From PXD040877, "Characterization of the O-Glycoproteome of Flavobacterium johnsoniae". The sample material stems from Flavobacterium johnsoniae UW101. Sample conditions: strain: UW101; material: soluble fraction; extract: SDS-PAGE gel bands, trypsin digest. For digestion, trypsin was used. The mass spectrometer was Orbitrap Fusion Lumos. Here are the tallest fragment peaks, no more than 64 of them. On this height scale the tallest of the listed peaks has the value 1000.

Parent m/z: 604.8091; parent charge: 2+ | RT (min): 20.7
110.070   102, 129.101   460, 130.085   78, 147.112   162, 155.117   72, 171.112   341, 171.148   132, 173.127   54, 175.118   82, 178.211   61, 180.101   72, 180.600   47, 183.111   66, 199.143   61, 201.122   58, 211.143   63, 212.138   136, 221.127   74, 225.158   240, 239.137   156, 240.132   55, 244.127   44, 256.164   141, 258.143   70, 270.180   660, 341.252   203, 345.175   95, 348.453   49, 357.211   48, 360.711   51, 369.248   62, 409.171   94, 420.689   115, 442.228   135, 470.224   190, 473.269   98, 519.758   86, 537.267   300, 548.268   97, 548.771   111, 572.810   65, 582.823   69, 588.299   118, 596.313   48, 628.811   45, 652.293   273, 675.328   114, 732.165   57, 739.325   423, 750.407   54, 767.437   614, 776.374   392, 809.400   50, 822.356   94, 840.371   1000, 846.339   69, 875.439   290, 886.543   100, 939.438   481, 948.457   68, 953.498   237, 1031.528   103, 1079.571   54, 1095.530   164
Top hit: IGVVTSN[Deamidated]KM[Oxidation]DK
Probability correct: 99%
Mods: deamidation on N7 and oxidation on M9
Bond coverage: 9 of 10
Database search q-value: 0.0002
Protein match: Small ribosomal subunit protein uS17 (rpsQ, A5FMZ1)
Position in protein: 12-22
Taxon: Flavobacterium johnsoniae
Observed mass: 1207.604 Da
Peak annotations: {"y7+": 840.37, "b3+": 270.18, "y8+": 939.44, "y1-H2O+": 129.10, "y6+": 739.33, "y7-CH4SO+": 776.37, "b2+": 171.11, "y4+": 537.27, "y8-CH4SO+": 875.44, "y5+": 652.29, "a4+": 341.25, "y8++": 470.22, "y10+": 1095.53, "y1+": 147.11, "int GVV": 256.16, "int VV-CO": 171.15, "y5-CH4SO+": 588.30, "y7++": 420.69, "y6-CH4SO+": 675.33, "y10++ isotope": 548.77, "y10-CH4SO+": 1031.53, "y4-CH4SO+": 473.27, "y10++": 548.27, "y3-CH4SO+": 345.18, "y7-H2O+": 822.36, "y3+": 409.17, "y9++": 519.76, "y1-NH3+": 130.09, "int VT-H2O": 183.11, "precursor-CH4SO++": 572.81, "b4+": 369.25, "int VV": 199.14, "int VT": 201.12, "int VT-CO": 173.13, "int GVVT": 357.21, "y2-H2O+": 244.13}